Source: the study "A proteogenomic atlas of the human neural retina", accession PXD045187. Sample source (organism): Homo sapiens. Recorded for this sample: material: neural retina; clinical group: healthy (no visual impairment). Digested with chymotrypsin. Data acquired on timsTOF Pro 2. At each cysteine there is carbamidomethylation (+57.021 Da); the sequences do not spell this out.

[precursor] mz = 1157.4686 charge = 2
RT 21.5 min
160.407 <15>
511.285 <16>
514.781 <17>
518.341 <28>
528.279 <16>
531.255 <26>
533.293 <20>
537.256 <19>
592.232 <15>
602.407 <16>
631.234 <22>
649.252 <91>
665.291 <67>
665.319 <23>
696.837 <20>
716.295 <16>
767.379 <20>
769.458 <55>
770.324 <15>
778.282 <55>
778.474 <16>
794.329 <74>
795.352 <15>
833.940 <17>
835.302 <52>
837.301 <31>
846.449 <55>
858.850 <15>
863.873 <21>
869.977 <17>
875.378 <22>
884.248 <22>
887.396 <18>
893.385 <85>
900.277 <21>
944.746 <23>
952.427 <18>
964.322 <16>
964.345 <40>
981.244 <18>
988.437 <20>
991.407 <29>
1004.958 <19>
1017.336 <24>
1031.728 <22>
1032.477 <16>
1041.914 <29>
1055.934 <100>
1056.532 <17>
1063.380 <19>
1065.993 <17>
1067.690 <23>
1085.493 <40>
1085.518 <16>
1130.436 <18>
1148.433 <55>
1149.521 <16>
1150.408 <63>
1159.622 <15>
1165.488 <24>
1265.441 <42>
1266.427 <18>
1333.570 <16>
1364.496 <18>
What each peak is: {"y6": 649.252, "b7": 893.385, "b6": 794.329, "b5": 665.291, "y11": 1150.408, "parent-H2O 2+": 1148.433, "y7": 778.282, "y8": 835.302, "y12": 1265.441, "y9": 964.345, "b7-H2O": 875.378, "y6-H2O": 631.234, "y10": 1063.380, "y13": 1364.496, "y12 isotope": 1266.427, "b9-NH3": 1032.477, "b12-NH3": 1333.570, "y5": 592.232}
Assignment: EKDYEEVGVDSVEGEGEEEGE
Confidence in the match: 99%
Formula: C94H140N22O46
Monoisotopic mass: 2312.9292 Da
Matched intensity: 42%
Backbone bonds with an ion: 12 of 20
Observed mass: 2312.923 Da
Cleavage: one end was not made by the enzyme
Stretches of unproven order: E1-E5, E17-E21